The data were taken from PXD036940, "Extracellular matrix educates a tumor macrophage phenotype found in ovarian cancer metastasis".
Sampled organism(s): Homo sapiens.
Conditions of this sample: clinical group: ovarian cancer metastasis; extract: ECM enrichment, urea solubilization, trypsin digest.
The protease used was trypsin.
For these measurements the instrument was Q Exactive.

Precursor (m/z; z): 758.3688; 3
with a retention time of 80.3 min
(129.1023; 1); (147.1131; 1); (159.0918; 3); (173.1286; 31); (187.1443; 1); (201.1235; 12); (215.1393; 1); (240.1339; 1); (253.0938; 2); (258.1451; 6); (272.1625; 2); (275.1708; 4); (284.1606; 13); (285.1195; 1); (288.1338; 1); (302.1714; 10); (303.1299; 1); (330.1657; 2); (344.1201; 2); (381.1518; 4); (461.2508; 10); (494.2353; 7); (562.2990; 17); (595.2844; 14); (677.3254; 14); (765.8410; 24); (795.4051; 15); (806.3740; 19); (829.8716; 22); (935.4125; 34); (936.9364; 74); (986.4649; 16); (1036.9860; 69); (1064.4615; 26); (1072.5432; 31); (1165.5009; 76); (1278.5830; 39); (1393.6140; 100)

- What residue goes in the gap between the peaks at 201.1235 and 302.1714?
  A gap of 101.0479 fits threonine (T), residue mass 101.0477.

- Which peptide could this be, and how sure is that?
  1) SITVTLGAHN(+0.98)ITEEEDTWQK (strong)

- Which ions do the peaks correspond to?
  [(129.1023, "y1-H2O+"), (147.1131, "y1+"), (159.0918, "imm(W)"), (173.1286, "a2+"), (187.1443, "internal IT-CO"), (201.1235, "b2+"), (215.1393, "internal IT"), (253.0938, "internal HN(+0.98)"), (258.1451, "y2-NH3+"), (272.1625, "internal TLG"), (275.1708, "y2+"), (284.1606, "b3-H2O+"), (288.1338, "internal TW"), (302.1714, "b3+"), (330.1657, "internal N(+0.98)IT"), (381.1518, "internal GAHN(+0.98)"), (461.2508, "y3+"), (562.2990, "y4+"), (677.3254, "y5+"), (765.8410, "y12++"), (806.3740, "y6+"), (829.8716, "y14++"), (935.4125, "y7+"), (936.9364, "y16++"), (986.4649, "y17++"), (1036.9860, "y18++"), (1064.4615, "y8+"), (1165.5009, "y9+"), (1278.5830, "y10+"), (1393.6140, "y11+")]

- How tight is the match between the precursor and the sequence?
  The calculated value is m/z 758.3693, and the resulting error is -0.6 ppm.

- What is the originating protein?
  Chymase (CMA1, P23946), residues 71 to 90.